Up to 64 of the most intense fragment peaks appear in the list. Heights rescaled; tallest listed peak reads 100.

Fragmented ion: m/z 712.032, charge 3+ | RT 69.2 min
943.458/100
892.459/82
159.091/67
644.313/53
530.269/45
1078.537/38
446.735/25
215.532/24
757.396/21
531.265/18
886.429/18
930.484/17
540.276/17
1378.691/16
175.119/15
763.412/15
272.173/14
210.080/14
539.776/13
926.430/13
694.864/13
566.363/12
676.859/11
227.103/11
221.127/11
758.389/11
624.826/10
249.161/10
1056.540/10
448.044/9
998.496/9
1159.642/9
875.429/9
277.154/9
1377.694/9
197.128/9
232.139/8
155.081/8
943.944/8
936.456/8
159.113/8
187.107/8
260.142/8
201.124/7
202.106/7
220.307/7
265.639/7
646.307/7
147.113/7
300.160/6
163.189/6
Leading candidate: [Delta:H(2)C(2)]-QRPGQGLEWIGEINPSNGR
Match confidence: 80%
Runners-up: something unlisted, 20%
Observed mass: 2133.074 Da
Labelled peaks:
943.46  y9
892.46  b8
159.09  imm(W)
644.31  y6
530.27  y5
1078.54  b9
446.74  b8 2+
757.40  y7
531.27  b9-NH3 2+
886.43  y8
540.28  b9 2+ 13C
175.12  y1
763.41  b7
539.78  b9 2+
926.43  y9-NH3
624.83  b11 2+
1056.54  y10
875.43  b8-NH3
1377.69  b12
232.14  y2
155.08  b1
265.64  y5 2+

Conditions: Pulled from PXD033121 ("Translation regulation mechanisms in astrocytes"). Sample source (organism): Mus musculus. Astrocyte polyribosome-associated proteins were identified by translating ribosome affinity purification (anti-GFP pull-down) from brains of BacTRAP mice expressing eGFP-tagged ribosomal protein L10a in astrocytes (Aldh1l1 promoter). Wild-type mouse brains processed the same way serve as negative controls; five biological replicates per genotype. Proteolysis was carried out with trypsin. Spectra were recorded on Q Exactive HF using HCD fragmentation.